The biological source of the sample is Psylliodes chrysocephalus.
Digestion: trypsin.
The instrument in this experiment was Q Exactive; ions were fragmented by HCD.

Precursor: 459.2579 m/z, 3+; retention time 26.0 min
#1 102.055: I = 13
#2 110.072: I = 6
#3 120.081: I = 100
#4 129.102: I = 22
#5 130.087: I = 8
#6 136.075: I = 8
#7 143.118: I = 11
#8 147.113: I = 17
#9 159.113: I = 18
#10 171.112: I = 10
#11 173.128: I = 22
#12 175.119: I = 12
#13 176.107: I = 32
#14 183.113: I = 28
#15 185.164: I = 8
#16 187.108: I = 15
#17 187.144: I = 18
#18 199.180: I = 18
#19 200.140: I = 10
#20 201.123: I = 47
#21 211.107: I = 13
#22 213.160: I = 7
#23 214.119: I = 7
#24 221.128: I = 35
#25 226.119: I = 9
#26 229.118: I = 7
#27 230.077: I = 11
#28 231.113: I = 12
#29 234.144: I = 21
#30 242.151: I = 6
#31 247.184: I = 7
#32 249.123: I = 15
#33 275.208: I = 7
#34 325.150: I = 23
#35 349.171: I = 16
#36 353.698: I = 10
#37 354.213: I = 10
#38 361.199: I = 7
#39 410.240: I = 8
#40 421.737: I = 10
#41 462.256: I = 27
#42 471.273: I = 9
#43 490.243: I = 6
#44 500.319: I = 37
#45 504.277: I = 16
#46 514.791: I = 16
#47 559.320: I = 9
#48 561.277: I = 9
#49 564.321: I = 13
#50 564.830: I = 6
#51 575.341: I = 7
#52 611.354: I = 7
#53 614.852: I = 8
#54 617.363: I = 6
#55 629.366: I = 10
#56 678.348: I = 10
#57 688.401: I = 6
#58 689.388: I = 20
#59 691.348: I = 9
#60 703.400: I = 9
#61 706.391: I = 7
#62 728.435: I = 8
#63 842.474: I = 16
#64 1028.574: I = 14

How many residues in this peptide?
It has 12 residues.

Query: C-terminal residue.
Residue: lysine (K).

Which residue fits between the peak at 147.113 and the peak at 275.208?
Difference 128.095, in line with lysine (K) (residue mass 128.095).

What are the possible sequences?
FTVSVNVEPQKK (prob. 99%)

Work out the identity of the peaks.
imm. E 102.055; imm. F 120.081; y1-H2O 129.102; y1-NH3 130.087; y1 147.113; a2 221.128; b2-H2O 231.113; y4-NH3(2+) 242.151; b2 249.123; y2 275.208; internal PQK 354.213; y7(2+) 421.737; y8(2+) 471.273; y4 500.319; y9(2+) 514.791; y10(2+) 564.321; y5-H2O 611.354; y11(2+) 614.852; y5 629.366; y6 728.435; y7 842.474; y9 1028.574

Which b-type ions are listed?
b2.

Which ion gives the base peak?
That peak, m/z 120.081, is imm. F: the immonium ion of phenylalanine.

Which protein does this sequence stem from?
Inter-alpha-trypsin inhibitor heavy chain H4-like (PSYICH_LOCUS13142, A0A9P0D8H6), residues 151 to 162.